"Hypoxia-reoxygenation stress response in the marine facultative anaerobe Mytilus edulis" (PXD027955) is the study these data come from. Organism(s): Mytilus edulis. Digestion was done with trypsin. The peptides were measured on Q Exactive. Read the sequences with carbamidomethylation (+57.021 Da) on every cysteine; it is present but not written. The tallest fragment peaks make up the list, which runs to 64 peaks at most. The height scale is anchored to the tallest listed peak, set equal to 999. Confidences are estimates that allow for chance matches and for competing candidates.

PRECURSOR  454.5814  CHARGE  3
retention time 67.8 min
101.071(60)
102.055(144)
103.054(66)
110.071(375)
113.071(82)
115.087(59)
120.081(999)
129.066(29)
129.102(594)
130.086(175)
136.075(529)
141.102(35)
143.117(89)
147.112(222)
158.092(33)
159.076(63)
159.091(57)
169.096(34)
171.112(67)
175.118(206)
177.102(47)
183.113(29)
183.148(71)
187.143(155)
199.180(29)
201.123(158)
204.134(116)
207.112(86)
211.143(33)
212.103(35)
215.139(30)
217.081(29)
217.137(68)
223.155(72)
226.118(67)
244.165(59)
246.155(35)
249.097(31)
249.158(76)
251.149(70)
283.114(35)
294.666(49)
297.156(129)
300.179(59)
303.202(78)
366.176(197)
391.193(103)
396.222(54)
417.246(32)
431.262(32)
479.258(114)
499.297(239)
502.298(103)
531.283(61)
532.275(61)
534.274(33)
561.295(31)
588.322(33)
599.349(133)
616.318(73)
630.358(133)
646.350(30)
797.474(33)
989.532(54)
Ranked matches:
* DIHIHFPAGAVGK 0.99
Intensity explained: 52%
Cleavages seen: 9 of 12
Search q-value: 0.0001
Protein's organism: Mytilus edulis
Measured neutral mass: 1360.722 Da
Residues the ladder does not order: D1-H3, G9-A10
Peaks accounted for:
imm H	110.07
imm F	120.08
y_1-H2O	129.10
y_1-NH3	130.09
y_1	147.11
a_2	201.12
y_2	204.13
int PAG	226.12
int PAGA	297.16
y_7++	300.18
y_3	303.20
b_3	366.18
int PAGAV	396.22
y_5	431.26
b_4	479.26
y_6	502.30
a_5	588.32
y_7	599.35
b_5	616.32